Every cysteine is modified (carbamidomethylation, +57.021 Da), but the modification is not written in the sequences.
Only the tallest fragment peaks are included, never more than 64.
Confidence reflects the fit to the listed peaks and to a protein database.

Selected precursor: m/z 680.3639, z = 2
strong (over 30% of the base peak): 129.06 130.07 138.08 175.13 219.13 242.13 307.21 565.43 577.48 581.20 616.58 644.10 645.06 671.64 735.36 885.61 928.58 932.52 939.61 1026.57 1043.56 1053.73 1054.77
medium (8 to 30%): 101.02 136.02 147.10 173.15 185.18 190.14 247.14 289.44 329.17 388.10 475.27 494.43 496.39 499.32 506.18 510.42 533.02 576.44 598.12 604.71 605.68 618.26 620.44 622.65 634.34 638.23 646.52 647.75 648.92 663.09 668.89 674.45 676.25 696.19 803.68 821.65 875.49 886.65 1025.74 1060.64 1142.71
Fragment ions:
671.64,precursor-18^2+
645.06,y11^2+
129.06,b2
885.61,b8
307.21,y2
1053.73,b10
616.58,y10^2+
242.13,b3
475.27,y4
886.65,b8 isotope
101.02,a2
136.02,immonium Y
147.10,y1
674.45,b6
Candidate: AGLLYRPNPACK (prob. 0.99)
Mods: only the fixed ones; Chemical formula: C60H98N18O16S; Precursor error: +0.3 ppm; Bond coverage: 7 of 11; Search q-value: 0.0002; Measured neutral mass: 1358.713 Da; Order not shown by the fragments: L4-R6, P7-N8, P9-A10

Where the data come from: The biological source of the sample is Toxoplasma gondii. The peptides come from proteins digested with trypsin. Measurements were performed with Orbitrap Eclipse as the instrument. Fragments were measured at unit resolution, so match them within 0.5 m/z.